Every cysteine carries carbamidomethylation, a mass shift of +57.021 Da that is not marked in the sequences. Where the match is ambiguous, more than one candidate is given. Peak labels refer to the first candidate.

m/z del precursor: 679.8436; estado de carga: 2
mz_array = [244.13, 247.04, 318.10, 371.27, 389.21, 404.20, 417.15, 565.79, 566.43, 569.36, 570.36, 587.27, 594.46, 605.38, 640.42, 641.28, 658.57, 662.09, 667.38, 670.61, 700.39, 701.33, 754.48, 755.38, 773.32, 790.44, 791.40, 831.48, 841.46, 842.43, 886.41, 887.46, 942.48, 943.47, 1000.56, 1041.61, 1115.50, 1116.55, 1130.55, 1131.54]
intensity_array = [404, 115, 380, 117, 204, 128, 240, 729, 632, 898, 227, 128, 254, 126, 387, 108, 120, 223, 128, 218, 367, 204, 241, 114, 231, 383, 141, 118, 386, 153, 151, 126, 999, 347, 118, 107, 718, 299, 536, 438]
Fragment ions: 244.13 -> y2 | 247.04 -> b2 | 318.10 -> b3 | 389.21 -> a4 | 417.15 -> b4 | 569.36 -> y5 | 570.36 -> y5 13C | 587.27 -> b6-H2O | 605.38 -> b6 or y12-H2O(2+) | 640.42 -> y6 | 641.28 -> y6 13C | 754.48 -> y7 | 755.38 -> y7 13C | 773.32 -> b8-NH3 | 790.44 -> b8 | 791.40 -> b8 13C | 841.46 -> y8 | 842.43 -> y8 13C | 942.48 -> y9 | 943.47 -> y9 13C | 1000.56 -> b10 | 1041.61 -> y10 | 1115.50 -> b11 | 1116.55 -> b11 13C
Sequence: MDAVTSNAPIDPK (99%)
PTMs: none
Calculated mass: 1357.6548 Da
Matched intensity: 62%
Observed mass: 1357.673 Da

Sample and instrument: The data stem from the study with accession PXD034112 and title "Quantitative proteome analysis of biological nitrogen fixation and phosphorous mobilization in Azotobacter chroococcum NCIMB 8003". Cells washed in phosphate buffer, sonicated, proteins precipitated with 2D Clean-Up kit, resuspended in urea buffer; label-free LC-MS/MS on Orbitrap Fusion. Experimental condition: organism: Azotobacter chroococcum; strain: NCIMB 8003; material: cells. The proteins underwent trypsin digestion. Acquisition: CID on Orbitrap Fusion. Low-resolution MS/MS; allow 0.5 m/z on fragment masses.